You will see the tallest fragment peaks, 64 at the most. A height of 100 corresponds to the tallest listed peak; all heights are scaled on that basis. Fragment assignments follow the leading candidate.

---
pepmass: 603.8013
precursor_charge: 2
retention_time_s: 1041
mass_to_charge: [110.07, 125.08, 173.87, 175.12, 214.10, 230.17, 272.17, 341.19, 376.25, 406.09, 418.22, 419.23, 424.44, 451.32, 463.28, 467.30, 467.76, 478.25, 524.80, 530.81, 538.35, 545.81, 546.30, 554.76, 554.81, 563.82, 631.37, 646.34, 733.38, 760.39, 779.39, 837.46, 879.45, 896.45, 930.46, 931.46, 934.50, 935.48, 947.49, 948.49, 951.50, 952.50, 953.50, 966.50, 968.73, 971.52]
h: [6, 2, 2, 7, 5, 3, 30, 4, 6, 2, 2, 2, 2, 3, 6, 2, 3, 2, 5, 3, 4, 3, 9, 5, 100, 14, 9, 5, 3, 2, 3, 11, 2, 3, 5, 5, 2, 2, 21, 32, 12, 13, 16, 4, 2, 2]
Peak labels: 175.12 y1+ +R, 272.17 y2+ +P, 376.25 b1+ +[+304.2071]-A, 463.28 b2+ +S, 631.37 b4+ +PA, 341.19 y3-H3PO4+, 478.25 y4-H3PO4+, 646.34 y6-H3PO4+, 733.38 y7-H3PO4+, 837.46 b6-H3PO4+, 419.23 b6-H3PO4++, 934.50 b7-H3PO4+, 467.76 b7-H3PO4++, 554.81 parent-H3PO4++, 110.07 imm. H
Best match: [+304.2071]-ASPAHS[+79.9663]PR
Estimated probability: 99%
Close rivals: none
Mods: a TMTpro tag on the N-terminus and phosphorylation on S6
Elemental formula: C42[13C]7H81N14[15N]2O17P
Error: +0.1 ppm
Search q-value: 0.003
From protein: Transducin-like enhancer protein 1 (TLE1, Q04724)
Position in protein: 262-269
Organism: Homo sapiens
Precursor neutral mass: 1205.588 Da
Order taken from the database: P3-A4, H5-S6

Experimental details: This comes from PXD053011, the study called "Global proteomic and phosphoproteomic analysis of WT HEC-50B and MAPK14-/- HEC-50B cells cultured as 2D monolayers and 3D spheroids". Biological source: Homo sapiens. Sample details: strain: HEC-50B; material: cells; time: 12 days culture; extract: phosphopeptides (Fe-NTA enrichment); mixed conditions: wild type and MAPK14 knockout, 2D monolayer and 3D spheroid; fraction: 3. Proteins were digested with trypsin. Run on Orbitrap Exploris 480, fragmented with HCD.